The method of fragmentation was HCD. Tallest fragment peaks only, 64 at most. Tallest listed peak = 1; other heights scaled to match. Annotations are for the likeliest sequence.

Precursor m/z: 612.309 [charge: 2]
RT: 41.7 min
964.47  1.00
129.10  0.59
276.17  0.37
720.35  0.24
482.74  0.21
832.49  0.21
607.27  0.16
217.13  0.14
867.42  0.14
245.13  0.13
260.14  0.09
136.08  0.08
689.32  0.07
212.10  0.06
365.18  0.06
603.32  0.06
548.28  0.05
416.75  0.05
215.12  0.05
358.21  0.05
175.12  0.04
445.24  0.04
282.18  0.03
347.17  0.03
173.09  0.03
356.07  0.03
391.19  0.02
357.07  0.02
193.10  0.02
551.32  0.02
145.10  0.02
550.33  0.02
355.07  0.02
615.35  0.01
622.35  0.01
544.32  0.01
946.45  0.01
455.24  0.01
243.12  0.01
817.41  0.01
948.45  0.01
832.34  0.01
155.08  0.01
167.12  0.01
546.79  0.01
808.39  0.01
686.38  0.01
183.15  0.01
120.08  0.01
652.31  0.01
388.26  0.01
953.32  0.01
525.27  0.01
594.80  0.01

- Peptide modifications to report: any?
  No reportable modification.

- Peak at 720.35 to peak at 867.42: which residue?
  A gap of 147.07 fits phenylalanine (F), residue mass 147.07.

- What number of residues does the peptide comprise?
  Residues: 10.

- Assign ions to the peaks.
  175.12 -> y1 | 276.17 -> y2 | 391.19 -> y3 | 607.27 -> y5 | 720.35 -> y6 | 867.42 -> y7 | 964.47 -> y8 | 482.74 -> y8 2+ | 546.79 -> y9 2+ | 260.14 -> b2 | 948.45 -> b8 | 243.12 -> b2-NH3 | 217.13 -> PF-CO internal | 245.13 -> PF internal | 358.21 -> PFL internal | 445.24 -> PFLS internal | 689.32 -> PFLSED internal | 120.08 -> F immonium

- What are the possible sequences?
  #1 MKPFLSEDTR, 99%

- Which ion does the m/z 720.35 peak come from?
  m/z 720.35 represents y6, namely the last 6 residues (LSEDTR), charge 1+.

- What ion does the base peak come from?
  Assignment for m/z 964.47: y8, i.e. the last 8 residues (PFLSEDTR), charge 1+.

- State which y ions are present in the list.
  y1, y2, y3, y5, y6, y7, y8 and y9.

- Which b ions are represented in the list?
  b2 and b8.